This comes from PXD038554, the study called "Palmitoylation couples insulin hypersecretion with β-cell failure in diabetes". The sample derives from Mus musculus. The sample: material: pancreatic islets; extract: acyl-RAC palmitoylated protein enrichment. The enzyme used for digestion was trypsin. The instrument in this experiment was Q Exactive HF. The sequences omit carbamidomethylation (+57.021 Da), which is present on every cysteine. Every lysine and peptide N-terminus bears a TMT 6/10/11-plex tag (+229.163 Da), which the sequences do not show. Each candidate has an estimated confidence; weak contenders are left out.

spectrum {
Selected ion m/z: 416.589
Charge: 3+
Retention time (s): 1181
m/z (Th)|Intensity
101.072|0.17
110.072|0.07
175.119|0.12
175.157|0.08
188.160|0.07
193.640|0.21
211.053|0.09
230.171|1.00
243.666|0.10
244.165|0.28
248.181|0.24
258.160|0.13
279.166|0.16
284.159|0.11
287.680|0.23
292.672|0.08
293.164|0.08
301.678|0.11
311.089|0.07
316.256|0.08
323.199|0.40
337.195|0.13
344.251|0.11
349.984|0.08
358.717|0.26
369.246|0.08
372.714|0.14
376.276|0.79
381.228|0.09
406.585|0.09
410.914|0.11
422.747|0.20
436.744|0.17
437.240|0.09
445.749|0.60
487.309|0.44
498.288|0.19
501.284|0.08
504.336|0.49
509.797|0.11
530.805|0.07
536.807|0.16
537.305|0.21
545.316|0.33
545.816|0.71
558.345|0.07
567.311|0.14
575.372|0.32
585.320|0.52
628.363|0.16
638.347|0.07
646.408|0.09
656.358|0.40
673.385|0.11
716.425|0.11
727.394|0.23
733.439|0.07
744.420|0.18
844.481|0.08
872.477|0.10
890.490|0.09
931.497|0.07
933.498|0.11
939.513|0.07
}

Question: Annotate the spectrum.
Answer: y(1) = 376.276 | y(2) = 504.336 | y(3) = 575.372 | y(4) = 646.408 | y(5) = 733.439 | b(1)++ = 193.640 | b(2)++ = 258.160 | b(3)++ = 301.678 | b(4) = 673.385 | b(4)++ = 337.195 | b(5) = 744.420 | b(5)++ = 372.714 | b(6) = 872.477 | b(6)++ = 436.744 | y(2)-NH3 = 487.309 | y(3)-NH3 = 558.345 | y(6)-H2O = 844.481 | b(2)-NH3 = 498.288 | b(3)-NH3 = 585.320 | b(3)-H2O++ = 292.672 | b(3)-NH3++ = 293.164 | b(4)-NH3 = 656.358 | b(5)-NH3 = 727.394 | a(5) = 716.425 | precursor-NH3+++ = 410.914 | immonium Q = 101.072 | intact tag = 230.171

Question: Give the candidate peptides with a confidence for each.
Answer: RESAAQK (very strong, 99%)

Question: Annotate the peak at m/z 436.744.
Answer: m/z 436.744 is identified as b(6)++, representing the first 6 residues (RESAAQ), charge 2+.

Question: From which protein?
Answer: Ribonuclease pancreatic (Rnase1, P00683), residues 26 to 32; the same sequence is also encoded elsewhere (other genes: 1).